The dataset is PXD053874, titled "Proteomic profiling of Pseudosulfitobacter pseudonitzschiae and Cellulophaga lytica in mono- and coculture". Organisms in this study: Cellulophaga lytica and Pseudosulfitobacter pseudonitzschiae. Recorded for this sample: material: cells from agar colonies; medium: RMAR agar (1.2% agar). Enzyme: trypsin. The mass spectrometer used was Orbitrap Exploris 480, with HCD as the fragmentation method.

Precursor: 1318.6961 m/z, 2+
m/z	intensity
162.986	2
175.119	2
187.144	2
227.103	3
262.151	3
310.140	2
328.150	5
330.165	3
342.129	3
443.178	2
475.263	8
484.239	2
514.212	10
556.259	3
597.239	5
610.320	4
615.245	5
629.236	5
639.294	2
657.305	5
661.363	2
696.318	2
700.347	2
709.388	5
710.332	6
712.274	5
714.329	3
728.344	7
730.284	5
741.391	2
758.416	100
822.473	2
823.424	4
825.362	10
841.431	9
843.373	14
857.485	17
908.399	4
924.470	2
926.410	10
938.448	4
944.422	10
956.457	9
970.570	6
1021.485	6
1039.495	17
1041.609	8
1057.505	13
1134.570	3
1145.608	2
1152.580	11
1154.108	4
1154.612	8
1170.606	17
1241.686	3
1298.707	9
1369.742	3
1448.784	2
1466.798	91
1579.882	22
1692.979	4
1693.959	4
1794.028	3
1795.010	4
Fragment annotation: {"y1": 175.119, "y2": 262.151, "y4": 475.263, "y6": 661.363, "y7": 758.416, "y8": 857.485, "y9": 970.570, "y10": 1041.609, "y12": 1241.686, "y13": 1298.707, "y14": 1369.742, "y15": 1466.798, "y16": 1579.882, "y17": 1692.979, "y18": 1794.028, "y23²⁺": 1154.108, "b3": 330.165, "b5": 556.259, "b6": 657.305, "b7": 714.329, "b8": 843.373, "b9": 944.422, "b10": 1057.505, "y7-NH3": 741.391, "y15-H2O": 1448.784, "y23-NH3²⁺": 1145.608, "b6-H2O": 639.294, "b7-H2O": 696.318, "b8-H2O": 825.362, "b9-H2O": 926.410, "b10-H2O": 1039.495, "b11-H2O": 1152.580, "a2": 187.144, "int. PE": 227.103, "int. PET-H2O": 310.140, "int. PET": 328.150, "int. DPE": 342.129, "int. DPET": 443.178, "int. PETGE": 514.212, "y23²⁺+i": 1154.612}
Peptide matches:
- TIDPETGETILPAGAEALVPSVNVSR - very high
Mods: none
Calculated monoisotopic mass: 2635.3705 Da
Precursor error: +2.7 ppm
Bonds covered: 19 of 25
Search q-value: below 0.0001
Protein's organism: Cellulophaga lytica
Precursor neutral mass: 2635.378 Da
Order taken from the database: T1-D3, P4-E5, A15-E16, S21-V22, N23-V24